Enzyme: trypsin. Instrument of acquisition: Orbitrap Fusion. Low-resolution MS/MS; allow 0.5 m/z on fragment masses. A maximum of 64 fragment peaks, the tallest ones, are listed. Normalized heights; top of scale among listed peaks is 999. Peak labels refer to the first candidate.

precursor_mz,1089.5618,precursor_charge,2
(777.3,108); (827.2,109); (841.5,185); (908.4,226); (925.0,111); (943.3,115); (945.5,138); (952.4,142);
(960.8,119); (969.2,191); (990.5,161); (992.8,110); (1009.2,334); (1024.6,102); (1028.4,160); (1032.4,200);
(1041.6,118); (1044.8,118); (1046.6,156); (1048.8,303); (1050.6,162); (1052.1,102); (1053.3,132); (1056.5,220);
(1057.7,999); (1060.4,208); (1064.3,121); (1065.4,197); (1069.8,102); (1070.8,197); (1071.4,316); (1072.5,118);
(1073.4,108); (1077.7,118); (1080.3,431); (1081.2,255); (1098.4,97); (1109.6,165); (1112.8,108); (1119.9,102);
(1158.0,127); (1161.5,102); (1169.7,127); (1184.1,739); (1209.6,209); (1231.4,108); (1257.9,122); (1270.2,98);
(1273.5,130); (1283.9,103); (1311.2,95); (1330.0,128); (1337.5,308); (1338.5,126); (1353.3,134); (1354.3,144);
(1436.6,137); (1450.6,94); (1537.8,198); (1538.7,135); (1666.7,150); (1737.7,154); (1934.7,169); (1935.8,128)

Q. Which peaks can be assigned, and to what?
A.
908.4: y7
1009.2: y8
1209.6: y10
1337.5: y11
1436.6: y12
1537.8: y13
1666.7: y14
1737.7: y15
990.5: y17++
841.5: b8
969.2: b9
1098.4: b10
1169.7: b11
1934.7: b17
952.4: b9-NH3
1338.5: y11 isotope
1538.7: y13 isotope
1935.8: b17 isotope

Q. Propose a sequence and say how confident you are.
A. VVNKAETVQEATFQM(ox)ELPK, 99%

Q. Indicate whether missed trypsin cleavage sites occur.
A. 1 missed: after K4.

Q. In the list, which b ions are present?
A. b8, b9, b10, b11 and b17.

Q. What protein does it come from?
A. Inter-alpha-trypsin inhibitor heavy chain 4 (ITIH4, A0A3Q2H3F6), residues 133 to 151.

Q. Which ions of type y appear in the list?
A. y7, y8, y10, y11, y12, y13, y14, y15 and y17.